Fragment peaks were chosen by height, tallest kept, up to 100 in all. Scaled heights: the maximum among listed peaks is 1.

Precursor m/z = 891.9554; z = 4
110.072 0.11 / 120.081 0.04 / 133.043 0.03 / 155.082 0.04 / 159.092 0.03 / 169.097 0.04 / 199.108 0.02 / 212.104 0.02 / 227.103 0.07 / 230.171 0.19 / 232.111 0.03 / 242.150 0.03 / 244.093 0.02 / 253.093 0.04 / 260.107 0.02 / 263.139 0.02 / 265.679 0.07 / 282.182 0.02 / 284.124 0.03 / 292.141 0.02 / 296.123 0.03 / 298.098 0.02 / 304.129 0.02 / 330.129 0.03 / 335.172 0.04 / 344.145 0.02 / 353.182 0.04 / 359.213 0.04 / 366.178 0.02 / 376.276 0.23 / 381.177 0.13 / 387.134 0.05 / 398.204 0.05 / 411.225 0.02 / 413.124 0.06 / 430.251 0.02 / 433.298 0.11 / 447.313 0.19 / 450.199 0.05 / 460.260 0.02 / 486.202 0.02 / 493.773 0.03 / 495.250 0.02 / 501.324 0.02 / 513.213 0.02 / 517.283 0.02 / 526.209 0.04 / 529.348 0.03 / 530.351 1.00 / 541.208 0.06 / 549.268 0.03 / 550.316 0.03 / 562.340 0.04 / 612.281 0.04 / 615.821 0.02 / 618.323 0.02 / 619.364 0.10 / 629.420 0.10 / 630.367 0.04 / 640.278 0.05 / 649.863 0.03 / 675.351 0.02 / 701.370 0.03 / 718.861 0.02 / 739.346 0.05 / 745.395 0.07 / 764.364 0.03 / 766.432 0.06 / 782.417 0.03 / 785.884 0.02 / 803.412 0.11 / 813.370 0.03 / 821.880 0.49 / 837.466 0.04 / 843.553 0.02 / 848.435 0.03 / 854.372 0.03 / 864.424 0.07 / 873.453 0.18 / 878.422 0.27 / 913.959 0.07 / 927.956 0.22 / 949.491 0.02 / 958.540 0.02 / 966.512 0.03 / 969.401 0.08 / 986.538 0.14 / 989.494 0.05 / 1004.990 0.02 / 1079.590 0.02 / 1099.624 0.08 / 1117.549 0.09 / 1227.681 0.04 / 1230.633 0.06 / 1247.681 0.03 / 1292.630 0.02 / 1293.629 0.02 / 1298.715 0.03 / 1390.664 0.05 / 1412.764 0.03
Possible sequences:
1) (+229.16)-EASTGQWQLC(+57.02)HDLVPGPEC(+57.02)VVDDLVPGK(+229.16)	secure
Calculated mass: 3563.7794 Da; Intensity explained: 64%; Bonds covered: 18 of 27; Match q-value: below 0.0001; From protein: Obscurin (Obscn, A2AAJ9); Organism: Mus musculus; Measured neutral mass: 3563.792 Da; Order taken from the database: T4-G5, P15-G16, P17-L24
Annotated peaks:
110.072 Imm-H
133.043 Imm-C(cam)
155.082 internal PG
159.092 Imm-W
199.108 internal PE-CO
227.103 internal PE
230.171 tag ion
232.111 internal C(+57.02)V-CO
242.150 internal QL
253.093 internal HD
260.107 internal C(+57.02)V
265.679 y3++
284.124 internal GPE
298.098 internal C(+57.02)H
330.129 internal VDD
344.145 internal DDL
359.213 b1
366.178 internal HDL
376.276 y1
381.177 internal PGPE
387.134 internal PEC(+57.02)
413.124 internal C(+57.02)HD
430.251 b2
433.298 y2
486.202 internal PEC(+57.02)V
517.283 b3
526.209 internal LC(+57.02)HD
530.351 y3
541.208 internal PGPEC(+57.02)
629.420 y4
640.278 internal PGPEC(+57.02)V
675.351 b5
764.364 b11++
803.412 b6
813.370 b12-NH3++
821.880 b12++
878.422 b13++
927.956 b14++
989.494 b7
1004.990 b16++
1117.549 b8
1230.633 b9
1390.664 b10

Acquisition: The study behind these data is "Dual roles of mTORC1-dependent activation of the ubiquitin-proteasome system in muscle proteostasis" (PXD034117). Organism of origin: Mus musculus. Sample details: material: skeletal muscle. Digested with trypsin. Measured on Q Exactive HF.